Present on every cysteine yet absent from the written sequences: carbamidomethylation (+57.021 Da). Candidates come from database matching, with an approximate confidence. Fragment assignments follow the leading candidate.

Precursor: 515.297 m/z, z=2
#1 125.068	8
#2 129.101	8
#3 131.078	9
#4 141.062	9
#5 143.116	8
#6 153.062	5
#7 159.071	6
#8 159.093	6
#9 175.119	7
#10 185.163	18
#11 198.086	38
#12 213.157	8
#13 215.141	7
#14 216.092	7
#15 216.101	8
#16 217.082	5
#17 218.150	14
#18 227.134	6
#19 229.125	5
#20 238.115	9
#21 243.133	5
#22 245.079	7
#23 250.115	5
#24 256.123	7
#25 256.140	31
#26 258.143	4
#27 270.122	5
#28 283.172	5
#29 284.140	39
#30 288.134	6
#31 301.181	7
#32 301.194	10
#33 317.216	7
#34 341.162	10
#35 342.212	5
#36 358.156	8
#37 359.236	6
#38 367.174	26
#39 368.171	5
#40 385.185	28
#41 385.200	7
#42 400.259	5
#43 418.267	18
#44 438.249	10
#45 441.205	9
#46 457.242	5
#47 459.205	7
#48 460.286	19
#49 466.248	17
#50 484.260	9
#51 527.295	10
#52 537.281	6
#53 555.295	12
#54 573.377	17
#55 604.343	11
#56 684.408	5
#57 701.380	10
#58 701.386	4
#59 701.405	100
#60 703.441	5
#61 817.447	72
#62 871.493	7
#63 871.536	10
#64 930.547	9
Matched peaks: y6 (701.405); b3-H2O (198.086); internal-PWT (385.185); internal-PWT-H2O (367.174); y4 (418.267); y2 (218.150); internal-PWTVA (555.295); y5 (604.343); y1-H2O (129.101); b3 (216.101); y3 (317.216); y8 (871.493); imm. W (159.093); y4-H2O (400.259); internal-SGL (258.143)
Ranking:
1. ASGLPWTVAK	near certain
Molecular formula: C48H76N12O13 | Intensity explained: 36% | Backbone bonds with an ion: 7 of 9 | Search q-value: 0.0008 | Organism: Arabidopsis thaliana | Neutral mass: 1028.579 Da

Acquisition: The analysed material came from Arabidopsis thaliana. The proteins were cleaved with trypsin.